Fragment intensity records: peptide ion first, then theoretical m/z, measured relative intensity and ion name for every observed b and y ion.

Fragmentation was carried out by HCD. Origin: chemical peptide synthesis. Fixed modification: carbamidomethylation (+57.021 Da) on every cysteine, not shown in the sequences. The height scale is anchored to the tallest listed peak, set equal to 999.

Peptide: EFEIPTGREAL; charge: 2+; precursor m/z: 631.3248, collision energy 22
[132.102, 30] (y1), [277.118, 50] (b2), [372.206, 90] (y7++), [406.161, 300] (b3), [428.748, 20] (y8++)
[519.245, 150] (b4), [545.304, 20] (y5), [565.777, 110] (b10++), [646.352, 20] (y6), [743.405, 999] (y7)
[856.489, 80] (y8), [985.531, 60] (y9)

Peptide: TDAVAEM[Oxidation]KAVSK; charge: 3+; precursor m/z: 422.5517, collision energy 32
[147.113, 290] (y1), [217.082, 999] (b2), [234.145, 519] (y2), [288.119, 260] (b3), [333.213, 130] (y3)
[340.194, 160] (y6++), [404.250, 260] (y4), [404.715, 70] (y7++), [440.234, 689] (y8++), [489.768, 300] (y9++)
[525.287, 220] (y10++), [532.345, 170] (y5), [582.800, 120] (y11++), [679.381, 190] (y6), [808.423, 200] (y7)
[879.460, 529] (y8), [978.529, 40] (y9)

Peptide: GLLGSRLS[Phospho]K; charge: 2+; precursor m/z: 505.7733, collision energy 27
[147.113, 180] (y1), [171.113, 999] (b2), [284.197, 420] (b3), [314.111, 70] (y2), [341.218, 90] (b4)
[420.721, 300] (y7++), [427.195, 20] (y3), [584.352, 150] (b6), [670.328, 140] (y5), [697.436, 110] (b7)
[727.350, 939] (y6), [840.434, 549] (y7)

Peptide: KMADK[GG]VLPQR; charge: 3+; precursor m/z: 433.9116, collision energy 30
[175.119, 130] (y1), [200.619, 100] (y3++), [257.161, 20] (y4++), [260.143, 20] (b2), [303.178, 40] (y2)
[331.180, 20] (b3), [344.676, 20] (b5++), [394.210, 30] (b6++), [400.230, 999] (y3), [446.207, 50] (b4)
[450.752, 10] (b7++), [513.314, 300] (y4), [612.383, 70] (y5), [688.345, 60] (b5), [787.413, 130] (b6)
[900.497, 10] (b7)

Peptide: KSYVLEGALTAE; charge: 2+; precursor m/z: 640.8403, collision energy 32
[148.060, 999] (y1), [216.134, 30] (b2), [219.098, 799] (y2), [320.145, 200] (y3), [379.198, 40] (b3)
[389.211, 80] (b7++), [424.729, 60] (b8++), [433.229, 60] (y4), [478.266, 150] (b4), [531.795, 140] (b10++)
[567.314, 50] (b11++), [591.350, 170] (b5), [720.393, 180] (b6), [777.414, 210] (b7), [803.415, 60] (y8)
[848.451, 839] (b8), [961.535, 420] (b9), [1062.583, 170] (b10), [1133.620, 50] (b11)

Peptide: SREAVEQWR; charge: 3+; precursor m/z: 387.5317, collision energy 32
[175.119, 420] (y1), [187.095, 10] (b3++), [222.614, 20] (b4++), [244.140, 90] (b2), [361.198, 330] (y2)
[373.183, 370] (b3), [444.220, 999] (b4), [489.257, 380] (y3), [543.289, 340] (b5), [618.299, 390] (y4)
[672.331, 70] (b6), [717.368, 20] (y5)

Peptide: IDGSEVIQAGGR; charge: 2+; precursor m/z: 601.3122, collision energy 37
[175.119, 120] (y1), [229.118, 360] (b2), [232.140, 50] (y2), [286.140, 120] (b3), [289.162, 190] (y3)
[360.199, 330] (y4), [373.172, 110] (b4), [488.258, 460] (y5), [502.214, 30] (b5), [601.342, 999] (y6)
[700.410, 629] (y7), [829.453, 340] (y8), [916.485, 160] (y9), [973.506, 699] (y10), [1088.533, 639] (y11)

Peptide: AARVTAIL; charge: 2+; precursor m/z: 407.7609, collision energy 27
[132.102, 390] (y1), [245.186, 50] (y2), [285.672, 20] (b6++), [299.183, 20] (b3), [499.299, 50] (b5)
[570.336, 999] (b6), [683.420, 629] (b7)

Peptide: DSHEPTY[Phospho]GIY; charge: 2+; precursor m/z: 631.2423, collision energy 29
[182.081, 619] (y1), [295.165, 20] (y2), [469.168, 150] (b4), [484.163, 210] (b8++), [667.268, 20] (b6)
[910.298, 140] (b7), [967.319, 999] (b8), [1080.403, 599] (b9)

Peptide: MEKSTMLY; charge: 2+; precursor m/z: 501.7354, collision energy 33
[182.081, 999] (y1), [261.090, 90] (b2), [295.165, 190] (y2), [389.185, 70] (b3), [476.217, 50] (b4)
[527.253, 10] (y4), [577.265, 110] (b5), [614.285, 20] (y5), [708.305, 330] (b6), [742.380, 90] (y6)
[821.390, 100] (b7), [871.423, 60] (y7)

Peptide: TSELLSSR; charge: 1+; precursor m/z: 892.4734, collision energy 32
[175.119, 729] (y1), [189.087, 130] (b2), [262.151, 210] (y2), [318.130, 999] (b3), [349.183, 220] (y3)
[431.214, 709] (b4), [544.298, 220] (b5), [575.351, 759] (y5)